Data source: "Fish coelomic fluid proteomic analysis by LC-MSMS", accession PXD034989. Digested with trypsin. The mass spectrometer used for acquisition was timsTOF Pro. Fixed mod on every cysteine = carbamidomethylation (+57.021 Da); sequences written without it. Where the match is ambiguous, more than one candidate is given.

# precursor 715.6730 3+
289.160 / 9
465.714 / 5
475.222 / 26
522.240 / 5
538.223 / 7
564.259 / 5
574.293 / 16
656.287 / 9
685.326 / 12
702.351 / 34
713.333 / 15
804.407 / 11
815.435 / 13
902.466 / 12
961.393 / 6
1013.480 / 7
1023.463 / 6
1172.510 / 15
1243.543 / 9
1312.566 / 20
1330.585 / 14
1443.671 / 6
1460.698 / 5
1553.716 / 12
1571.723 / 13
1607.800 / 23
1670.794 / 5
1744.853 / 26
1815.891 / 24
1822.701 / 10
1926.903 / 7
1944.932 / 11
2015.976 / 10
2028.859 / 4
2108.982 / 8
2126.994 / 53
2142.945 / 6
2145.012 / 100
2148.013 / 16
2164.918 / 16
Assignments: 289.160 = y3; 475.222 = y5; 538.223 = b5; 574.293 = y6; 685.326 = y7-NH3; 702.351 = y7; 713.333 = b13-H2O++; 804.407 = y15++; 815.435 = y8; 902.466 = y9; 1023.463 = b9-H2O; 1172.510 = b10; 1243.543 = b11; 1312.566 = b12-H2O; 1330.585 = b12; 1443.671 = b13; 1553.716 = b14-H2O; 1571.723 = b14; 1607.800 = y15; 1670.794 = b15; 1744.853 = y16; 1815.891 = y17; 1926.903 = y18-H2O; 1944.932 = y18; 2015.976 = y19; 2145.012 = parent
Peptide: EAEAHSRPYMASLQVADGGR
How sure: very strong, 99%
Modifications: none
Molecular formula: C89H141N29O31S
Precursor error: -4.5 ppm
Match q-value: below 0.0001